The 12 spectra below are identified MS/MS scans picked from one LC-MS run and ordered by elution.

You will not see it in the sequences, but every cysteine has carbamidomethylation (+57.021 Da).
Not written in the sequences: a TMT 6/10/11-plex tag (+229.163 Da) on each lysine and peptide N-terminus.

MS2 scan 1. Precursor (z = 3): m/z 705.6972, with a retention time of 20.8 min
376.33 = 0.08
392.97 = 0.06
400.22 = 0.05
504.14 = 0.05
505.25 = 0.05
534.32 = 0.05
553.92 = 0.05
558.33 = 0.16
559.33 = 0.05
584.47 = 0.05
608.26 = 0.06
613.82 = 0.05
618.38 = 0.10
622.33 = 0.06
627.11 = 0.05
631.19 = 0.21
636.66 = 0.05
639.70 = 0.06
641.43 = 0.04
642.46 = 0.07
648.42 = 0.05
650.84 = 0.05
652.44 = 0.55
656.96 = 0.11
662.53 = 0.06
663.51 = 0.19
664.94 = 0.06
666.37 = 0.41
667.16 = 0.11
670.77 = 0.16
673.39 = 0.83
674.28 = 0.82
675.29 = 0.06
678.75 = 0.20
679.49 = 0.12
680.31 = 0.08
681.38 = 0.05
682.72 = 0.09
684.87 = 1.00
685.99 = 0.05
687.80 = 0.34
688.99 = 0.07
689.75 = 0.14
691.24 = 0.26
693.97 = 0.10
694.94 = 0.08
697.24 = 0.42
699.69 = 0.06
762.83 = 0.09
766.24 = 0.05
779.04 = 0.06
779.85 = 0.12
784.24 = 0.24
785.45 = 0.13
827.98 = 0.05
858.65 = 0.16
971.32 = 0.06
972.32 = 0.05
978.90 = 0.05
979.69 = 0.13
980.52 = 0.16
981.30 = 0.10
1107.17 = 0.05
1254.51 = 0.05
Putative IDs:
1. TYRENVGGPGAPEGTPAGR: firm
Chemical formula: C87[13C]4H144N27[15N]O30 | Explained intensity: 17% | Bonds covered: 6 of 18 | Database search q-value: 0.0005
Peak labels: {"y(6)": 558.33, "y(7)": 687.80, "y(8)²⁺": 392.97, "b(10)²⁺": 631.19, "b(11)²⁺": 666.37, "b(15)²⁺": 858.65, "b(18)²⁺": 971.32, "b(13)²⁺ or b(4)": 779.85, "y(6) isotope": 559.33, "y(7) isotope": 688.99}

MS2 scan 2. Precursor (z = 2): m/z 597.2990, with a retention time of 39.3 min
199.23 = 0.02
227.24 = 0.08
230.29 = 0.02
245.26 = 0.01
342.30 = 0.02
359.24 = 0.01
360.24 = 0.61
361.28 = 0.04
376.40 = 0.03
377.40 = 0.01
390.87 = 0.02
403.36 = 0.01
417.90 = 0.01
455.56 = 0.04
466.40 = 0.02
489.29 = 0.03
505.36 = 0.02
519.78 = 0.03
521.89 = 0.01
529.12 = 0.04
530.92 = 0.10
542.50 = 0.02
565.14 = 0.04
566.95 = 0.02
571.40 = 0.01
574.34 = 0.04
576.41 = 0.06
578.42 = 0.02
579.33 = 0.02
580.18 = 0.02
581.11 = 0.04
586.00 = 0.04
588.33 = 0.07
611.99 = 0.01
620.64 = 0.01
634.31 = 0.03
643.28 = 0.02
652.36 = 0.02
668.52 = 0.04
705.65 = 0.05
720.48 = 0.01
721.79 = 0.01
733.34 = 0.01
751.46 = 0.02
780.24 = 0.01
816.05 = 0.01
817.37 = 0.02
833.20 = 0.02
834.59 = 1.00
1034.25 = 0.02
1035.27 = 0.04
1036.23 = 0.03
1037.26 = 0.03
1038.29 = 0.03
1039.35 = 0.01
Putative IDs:
1. LAQYEPED: firm
Chemical formula: C50[13C]4H81N10[15N]O19 | Explained intensity: 62% | Bonds covered: 4 of 7 | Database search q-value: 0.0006
Peak labels: {"y(3)": 360.24, "y(4)": 489.29, "b(3)": 542.50, "b(4)": 705.65, "b(5)": 834.59, "b(7)²⁺": 530.92, "y(3)-H2O": 342.30, "y(5)-H2O": 634.31, "y(3) isotope": 361.28}

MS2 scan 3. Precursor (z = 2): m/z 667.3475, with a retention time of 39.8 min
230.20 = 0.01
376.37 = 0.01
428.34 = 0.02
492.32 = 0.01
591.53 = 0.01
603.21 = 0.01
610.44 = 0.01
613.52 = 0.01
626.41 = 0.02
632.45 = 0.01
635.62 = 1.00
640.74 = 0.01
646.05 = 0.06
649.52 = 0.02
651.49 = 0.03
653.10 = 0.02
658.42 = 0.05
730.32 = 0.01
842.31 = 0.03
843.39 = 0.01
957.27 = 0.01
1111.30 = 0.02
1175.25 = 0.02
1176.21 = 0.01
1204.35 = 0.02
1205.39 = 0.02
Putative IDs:
1. M(ox)DMTFSK: good
Chemical formula: C52[13C]8H98N10[15N]2O17S2 | Explained intensity: 6% | Bonds covered: 3 of 6 | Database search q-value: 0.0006
Peak labels: {"y(1)": 376.37, "y(3)": 610.44, "b(2)": 492.32, "parent-H2O²⁺": 658.42}

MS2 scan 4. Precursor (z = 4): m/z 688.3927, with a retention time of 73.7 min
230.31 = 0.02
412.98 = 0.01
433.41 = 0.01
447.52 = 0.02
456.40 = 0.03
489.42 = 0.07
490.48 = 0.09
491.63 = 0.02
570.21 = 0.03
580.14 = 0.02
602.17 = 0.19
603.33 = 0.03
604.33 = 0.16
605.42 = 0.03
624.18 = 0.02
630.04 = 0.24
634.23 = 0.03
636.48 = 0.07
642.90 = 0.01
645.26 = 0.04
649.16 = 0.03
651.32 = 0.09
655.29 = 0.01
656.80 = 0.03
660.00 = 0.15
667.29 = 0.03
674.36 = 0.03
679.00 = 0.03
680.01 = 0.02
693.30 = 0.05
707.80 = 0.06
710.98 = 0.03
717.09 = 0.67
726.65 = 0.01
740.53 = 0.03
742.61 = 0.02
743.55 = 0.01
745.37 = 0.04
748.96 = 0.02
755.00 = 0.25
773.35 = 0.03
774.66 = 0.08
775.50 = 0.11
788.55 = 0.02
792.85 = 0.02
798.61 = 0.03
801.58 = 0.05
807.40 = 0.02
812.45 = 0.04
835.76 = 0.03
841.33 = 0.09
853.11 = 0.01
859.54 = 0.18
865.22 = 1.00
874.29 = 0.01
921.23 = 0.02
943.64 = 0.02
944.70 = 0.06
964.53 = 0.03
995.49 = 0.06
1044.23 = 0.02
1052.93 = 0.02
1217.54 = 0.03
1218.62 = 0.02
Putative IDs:
1. SGDDLFPKDDKGNAIGGK: firm
Chemical formula: C110[13C]16H204N26[15N]4O37 | Explained intensity: 38% | Bonds covered: 5 of 17 | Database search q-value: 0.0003
Peak labels: {"y(3)": 490.48, "y(8)²⁺": 602.17, "y(12)³⁺": 630.04, "y(15)³⁺": 755.00, "b(3)": 489.42, "b(4)": 604.33, "b(7)-H2O": 943.64, "y(9)-NH3²⁺ or b(8)-H2O²⁺": 651.32, "y(10)²⁺ or b(14)³⁺": 717.09, "y(3) isotope": 491.63, "b(4) isotope": 605.42}

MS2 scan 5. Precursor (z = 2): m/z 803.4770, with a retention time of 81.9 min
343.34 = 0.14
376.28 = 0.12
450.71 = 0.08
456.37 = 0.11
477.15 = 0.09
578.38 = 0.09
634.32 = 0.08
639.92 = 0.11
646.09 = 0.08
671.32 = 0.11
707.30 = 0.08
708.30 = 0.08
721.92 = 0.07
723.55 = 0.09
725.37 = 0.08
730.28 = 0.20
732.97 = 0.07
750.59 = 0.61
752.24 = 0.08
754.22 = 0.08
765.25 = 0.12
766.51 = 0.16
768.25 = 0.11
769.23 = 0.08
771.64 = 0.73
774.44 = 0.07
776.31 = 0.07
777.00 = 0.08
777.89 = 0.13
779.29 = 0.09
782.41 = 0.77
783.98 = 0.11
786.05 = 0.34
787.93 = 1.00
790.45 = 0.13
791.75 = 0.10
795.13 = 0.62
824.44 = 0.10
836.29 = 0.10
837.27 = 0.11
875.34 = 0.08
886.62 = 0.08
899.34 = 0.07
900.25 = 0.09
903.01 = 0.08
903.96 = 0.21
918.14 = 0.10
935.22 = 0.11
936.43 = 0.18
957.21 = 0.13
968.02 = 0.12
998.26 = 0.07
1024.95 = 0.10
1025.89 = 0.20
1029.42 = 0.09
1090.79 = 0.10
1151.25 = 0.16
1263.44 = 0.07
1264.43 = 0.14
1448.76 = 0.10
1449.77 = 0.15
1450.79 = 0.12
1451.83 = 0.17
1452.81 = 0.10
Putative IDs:
1. LLNTVEETTK: good
Chemical formula: C65[13C]8H126N14[15N]2O23 | Explained intensity: 9% | Bonds covered: 8 of 9 | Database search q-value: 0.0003
Peak labels: {"y(1)": 376.28, "y(2)": 477.15, "y(3)": 578.38, "y(4)": 707.30, "y(5)": 836.29, "b(1)": 343.34, "b(2)": 456.37, "b(4)": 671.32, "b(6)": 899.34}

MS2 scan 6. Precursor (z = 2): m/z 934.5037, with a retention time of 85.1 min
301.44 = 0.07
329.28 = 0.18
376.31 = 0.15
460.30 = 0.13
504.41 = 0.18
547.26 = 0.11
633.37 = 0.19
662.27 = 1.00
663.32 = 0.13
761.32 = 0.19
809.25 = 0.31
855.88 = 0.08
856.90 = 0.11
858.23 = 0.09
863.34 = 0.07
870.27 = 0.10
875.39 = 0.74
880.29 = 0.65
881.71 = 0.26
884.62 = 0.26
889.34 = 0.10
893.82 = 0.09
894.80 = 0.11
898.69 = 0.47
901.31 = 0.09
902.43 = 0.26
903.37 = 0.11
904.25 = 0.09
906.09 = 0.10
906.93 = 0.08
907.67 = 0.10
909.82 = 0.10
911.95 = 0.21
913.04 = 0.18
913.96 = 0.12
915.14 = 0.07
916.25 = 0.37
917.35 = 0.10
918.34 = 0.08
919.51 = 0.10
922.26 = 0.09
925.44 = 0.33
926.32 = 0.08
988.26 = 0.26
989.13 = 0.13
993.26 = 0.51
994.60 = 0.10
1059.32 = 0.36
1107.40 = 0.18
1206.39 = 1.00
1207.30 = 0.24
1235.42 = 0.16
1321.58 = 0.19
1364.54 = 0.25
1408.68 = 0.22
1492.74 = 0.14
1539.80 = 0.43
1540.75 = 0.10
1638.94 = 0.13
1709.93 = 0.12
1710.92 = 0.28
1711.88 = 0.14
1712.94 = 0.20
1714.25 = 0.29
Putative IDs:
1. VMSDFAINQEQK: firm
Chemical formula: C76[13C]8H136N18[15N]2O25S | Explained intensity: 62% | Bonds covered: 11 of 11 | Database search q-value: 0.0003
Peak labels: {"y(1)": 376.31, "y(2)": 504.41, "y(3)": 633.37, "y(4)": 761.32, "y(5)": 875.39, "y(6)": 988.26, "y(7)": 1059.32, "y(8)": 1206.39, "y(9)": 1321.58, "y(10)": 1408.68, "y(11)": 1539.80, "b(1)": 329.28, "b(2)": 460.30, "b(3)": 547.26, "b(4)": 662.27, "b(5)": 809.25, "b(6)": 880.29, "b(7)": 993.26, "b(8)": 1107.40, "b(9)": 1235.42, "b(10)": 1364.54, "b(11)": 1492.74, "b(6)-NH3": 863.34, "parent-H2O²⁺": 925.44, "b(4) isotope": 663.32, "y(6) isotope": 989.13, "y(8) isotope": 1207.30, "y(11) isotope": 1540.75}

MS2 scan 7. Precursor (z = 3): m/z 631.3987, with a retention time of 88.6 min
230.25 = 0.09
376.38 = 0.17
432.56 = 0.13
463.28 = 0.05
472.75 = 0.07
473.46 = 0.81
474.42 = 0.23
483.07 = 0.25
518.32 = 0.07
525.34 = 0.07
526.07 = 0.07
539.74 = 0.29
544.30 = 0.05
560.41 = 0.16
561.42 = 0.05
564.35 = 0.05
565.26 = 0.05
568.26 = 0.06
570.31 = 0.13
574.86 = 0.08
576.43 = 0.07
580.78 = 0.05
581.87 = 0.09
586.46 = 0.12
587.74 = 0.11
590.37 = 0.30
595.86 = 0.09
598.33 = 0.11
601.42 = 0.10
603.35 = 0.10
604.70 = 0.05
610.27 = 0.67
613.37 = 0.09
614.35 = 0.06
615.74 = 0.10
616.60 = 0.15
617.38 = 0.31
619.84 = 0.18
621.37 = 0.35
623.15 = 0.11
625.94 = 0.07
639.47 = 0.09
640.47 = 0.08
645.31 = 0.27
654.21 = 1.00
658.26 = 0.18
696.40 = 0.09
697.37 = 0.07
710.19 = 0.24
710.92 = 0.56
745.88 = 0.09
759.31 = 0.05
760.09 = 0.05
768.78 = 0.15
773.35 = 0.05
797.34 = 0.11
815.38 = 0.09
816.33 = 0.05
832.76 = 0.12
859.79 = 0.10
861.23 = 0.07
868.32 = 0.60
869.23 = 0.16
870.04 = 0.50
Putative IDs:
1. FKETITQIPK: firm
Chemical formula: C80[13C]12H153N16[15N]3O22 | Explained intensity: 33% | Bonds covered: 6 of 9 | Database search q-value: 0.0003
Peak labels: {"y(1)": 376.38, "y(2)": 473.46, "y(3)": 586.46, "b(3)²⁺": 432.56, "b(4)²⁺": 483.07, "b(5)²⁺": 539.74, "b(7)²⁺": 654.21, "b(8)²⁺": 710.92, "y(2) isotope": 474.42}

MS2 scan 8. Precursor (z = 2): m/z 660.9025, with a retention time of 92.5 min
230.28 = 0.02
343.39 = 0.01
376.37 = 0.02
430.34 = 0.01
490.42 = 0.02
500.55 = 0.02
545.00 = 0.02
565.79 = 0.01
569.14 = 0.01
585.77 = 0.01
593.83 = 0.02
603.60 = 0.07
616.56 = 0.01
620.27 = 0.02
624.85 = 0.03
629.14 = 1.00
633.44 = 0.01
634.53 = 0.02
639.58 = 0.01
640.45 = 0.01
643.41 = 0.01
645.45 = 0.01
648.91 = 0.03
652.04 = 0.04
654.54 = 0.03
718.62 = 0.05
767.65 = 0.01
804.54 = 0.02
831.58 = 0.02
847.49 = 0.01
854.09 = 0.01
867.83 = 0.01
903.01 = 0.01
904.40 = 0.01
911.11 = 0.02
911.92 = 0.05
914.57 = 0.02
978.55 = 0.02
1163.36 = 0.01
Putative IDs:
1. LM(ox)LDLNK: good
Chemical formula: C53[13C]8H107N11[15N]2O16S | Explained intensity: 2% | Bonds covered: 0 of 6 | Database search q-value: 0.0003
Peak labels: {"parent-H2O²⁺": 652.04}

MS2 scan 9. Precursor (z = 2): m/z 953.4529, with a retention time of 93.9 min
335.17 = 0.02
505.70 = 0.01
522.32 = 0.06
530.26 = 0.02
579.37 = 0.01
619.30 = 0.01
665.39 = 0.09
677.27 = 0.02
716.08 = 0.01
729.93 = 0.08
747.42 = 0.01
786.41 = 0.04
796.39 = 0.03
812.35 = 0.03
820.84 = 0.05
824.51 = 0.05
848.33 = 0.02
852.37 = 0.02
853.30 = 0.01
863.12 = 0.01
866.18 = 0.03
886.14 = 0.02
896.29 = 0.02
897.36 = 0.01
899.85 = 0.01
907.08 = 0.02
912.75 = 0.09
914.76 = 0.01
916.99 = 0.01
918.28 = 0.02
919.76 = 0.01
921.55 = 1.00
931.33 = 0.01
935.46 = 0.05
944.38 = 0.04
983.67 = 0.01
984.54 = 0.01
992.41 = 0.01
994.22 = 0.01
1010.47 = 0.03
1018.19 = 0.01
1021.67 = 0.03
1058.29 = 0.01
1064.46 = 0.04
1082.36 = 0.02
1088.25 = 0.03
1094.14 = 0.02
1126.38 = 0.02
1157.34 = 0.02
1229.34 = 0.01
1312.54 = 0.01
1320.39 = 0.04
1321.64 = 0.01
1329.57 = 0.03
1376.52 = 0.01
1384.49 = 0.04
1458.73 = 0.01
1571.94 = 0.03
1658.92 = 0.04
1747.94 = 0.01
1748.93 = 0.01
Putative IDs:
1. NGEFFM(ox)SPNDFVTR: good
Chemical formula: C82[13C]4H125N20[15N]O26S | Explained intensity: 13% | Bonds covered: 4 of 13 | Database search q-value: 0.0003
Peak labels: {"y(4)": 522.32, "y(7)": 848.33, "y(8)": 935.46, "b(5)": 824.51, "b(10)": 1384.49, "y(9)-H2O": 1064.46, "a(5)": 796.39, "parent-H2O²⁺": 944.38}

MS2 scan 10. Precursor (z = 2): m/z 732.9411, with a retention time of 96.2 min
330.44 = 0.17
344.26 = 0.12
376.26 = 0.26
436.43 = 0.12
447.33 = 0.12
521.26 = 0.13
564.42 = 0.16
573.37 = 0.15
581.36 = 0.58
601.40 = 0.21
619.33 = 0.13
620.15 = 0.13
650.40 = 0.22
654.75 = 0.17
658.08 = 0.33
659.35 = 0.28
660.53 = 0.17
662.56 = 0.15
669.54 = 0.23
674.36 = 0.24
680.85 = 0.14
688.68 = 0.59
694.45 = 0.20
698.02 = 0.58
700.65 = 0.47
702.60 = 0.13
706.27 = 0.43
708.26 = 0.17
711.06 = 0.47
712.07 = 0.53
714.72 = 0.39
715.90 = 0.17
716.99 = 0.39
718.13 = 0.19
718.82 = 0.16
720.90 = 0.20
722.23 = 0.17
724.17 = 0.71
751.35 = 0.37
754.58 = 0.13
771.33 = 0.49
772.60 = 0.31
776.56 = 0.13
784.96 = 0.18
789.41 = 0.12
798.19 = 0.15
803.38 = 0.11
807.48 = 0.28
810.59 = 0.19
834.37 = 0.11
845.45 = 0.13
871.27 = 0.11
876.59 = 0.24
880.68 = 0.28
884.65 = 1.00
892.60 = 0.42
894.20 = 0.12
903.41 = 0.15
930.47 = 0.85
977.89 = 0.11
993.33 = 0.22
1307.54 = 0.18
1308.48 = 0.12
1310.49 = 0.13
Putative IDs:
1. NQGELIPPVLR: firm
Chemical formula: C63[13C]4H114N17[15N]O18 | Explained intensity: 23% | Bonds covered: 5 of 10 | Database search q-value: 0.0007
Peak labels: {"y(5)": 581.36, "y(6)": 694.45, "y(7)": 807.48, "y(9)": 993.33, "b(1)": 344.26, "b(4)": 658.08, "b(5)": 771.33, "b(6)": 884.65, "parent-H2O²⁺": 724.17}

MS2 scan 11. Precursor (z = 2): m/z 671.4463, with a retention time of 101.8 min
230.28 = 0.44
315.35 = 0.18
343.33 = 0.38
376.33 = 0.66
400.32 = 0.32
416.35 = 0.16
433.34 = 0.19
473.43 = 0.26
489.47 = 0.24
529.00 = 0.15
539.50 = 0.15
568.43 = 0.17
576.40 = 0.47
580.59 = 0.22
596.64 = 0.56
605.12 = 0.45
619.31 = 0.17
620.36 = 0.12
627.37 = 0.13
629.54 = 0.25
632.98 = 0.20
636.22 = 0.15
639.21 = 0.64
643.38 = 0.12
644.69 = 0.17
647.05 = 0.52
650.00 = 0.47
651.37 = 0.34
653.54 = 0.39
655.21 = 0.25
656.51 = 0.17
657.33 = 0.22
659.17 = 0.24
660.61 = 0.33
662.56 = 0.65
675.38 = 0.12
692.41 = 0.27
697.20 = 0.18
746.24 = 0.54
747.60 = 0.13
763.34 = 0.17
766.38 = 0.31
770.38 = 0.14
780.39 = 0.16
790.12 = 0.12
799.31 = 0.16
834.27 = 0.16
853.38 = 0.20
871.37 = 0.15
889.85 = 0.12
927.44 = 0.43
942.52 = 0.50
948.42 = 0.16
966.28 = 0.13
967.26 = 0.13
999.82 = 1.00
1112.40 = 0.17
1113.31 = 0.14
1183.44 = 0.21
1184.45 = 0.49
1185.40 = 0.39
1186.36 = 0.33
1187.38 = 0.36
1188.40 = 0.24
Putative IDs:
1. LGPVAVSIK: firm
Chemical formula: C57[13C]8H114N12[15N]2O15 | Explained intensity: 28% | Bonds covered: 6 of 8 | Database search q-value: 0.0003
Peak labels: {"y(1)": 376.33, "y(2)": 489.47, "y(3)": 576.40, "y(4)": 675.38, "y(7)": 942.52, "y(8)": 999.82, "b(1)": 343.33, "b(2)": 400.32, "b(6)": 766.38, "b(7)": 853.38, "a(1)": 315.35, "parent-H2O²⁺": 662.56}

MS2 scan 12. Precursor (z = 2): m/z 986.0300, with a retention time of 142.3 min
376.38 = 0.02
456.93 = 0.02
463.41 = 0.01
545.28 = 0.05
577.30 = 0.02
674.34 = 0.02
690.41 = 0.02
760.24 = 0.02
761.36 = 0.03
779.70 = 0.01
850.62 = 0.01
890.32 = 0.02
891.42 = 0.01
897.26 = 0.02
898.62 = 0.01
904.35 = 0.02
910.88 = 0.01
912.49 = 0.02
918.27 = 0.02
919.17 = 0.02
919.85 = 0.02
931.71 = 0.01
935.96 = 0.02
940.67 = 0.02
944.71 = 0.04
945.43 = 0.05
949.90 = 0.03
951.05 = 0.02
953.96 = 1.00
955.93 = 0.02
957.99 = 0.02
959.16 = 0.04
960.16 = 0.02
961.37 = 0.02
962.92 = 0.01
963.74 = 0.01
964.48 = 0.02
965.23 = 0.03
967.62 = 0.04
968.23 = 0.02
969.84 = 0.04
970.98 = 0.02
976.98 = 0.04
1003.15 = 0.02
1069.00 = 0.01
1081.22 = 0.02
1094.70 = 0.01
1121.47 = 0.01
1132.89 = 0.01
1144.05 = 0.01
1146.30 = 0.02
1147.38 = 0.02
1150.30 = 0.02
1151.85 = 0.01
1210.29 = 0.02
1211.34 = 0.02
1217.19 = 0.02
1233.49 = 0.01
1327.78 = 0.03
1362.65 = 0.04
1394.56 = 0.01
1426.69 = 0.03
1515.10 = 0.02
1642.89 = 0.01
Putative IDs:
1. VTDEM(ox)FLEALNSK: good
Chemical formula: C81[13C]8H145N17[15N]2O28S | Explained intensity: 13% | Bonds covered: 6 of 12 | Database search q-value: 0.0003
Peak labels: {"y(1)": 376.38, "y(3)": 577.30, "y(5)": 761.36, "y(6)": 890.32, "y(10)": 1426.69, "b(3)": 545.28, "b(6)": 968.23, "b(8)": 1210.29, "parent-H2O²⁺": 976.98, "y(6) isotope": 891.42, "b(8) isotope": 1211.34}

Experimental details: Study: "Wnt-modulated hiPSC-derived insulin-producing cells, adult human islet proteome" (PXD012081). Organism of origin: Homo sapiens. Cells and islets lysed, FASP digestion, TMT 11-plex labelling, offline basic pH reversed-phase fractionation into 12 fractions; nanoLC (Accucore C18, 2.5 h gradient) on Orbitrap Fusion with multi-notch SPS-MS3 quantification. Conditions of this sample: run type: fraction series; material: hiPSC-derived pancreatic endocrine cells and adult pancreatic islets (mixed in TMT pool); extract: basic pH reversed-phase peptide fraction. Proteolysis: trypsin. Spectra were recorded on Orbitrap Fusion using CID fragmentation. MS2 resolution: low (0.5 m/z tolerance).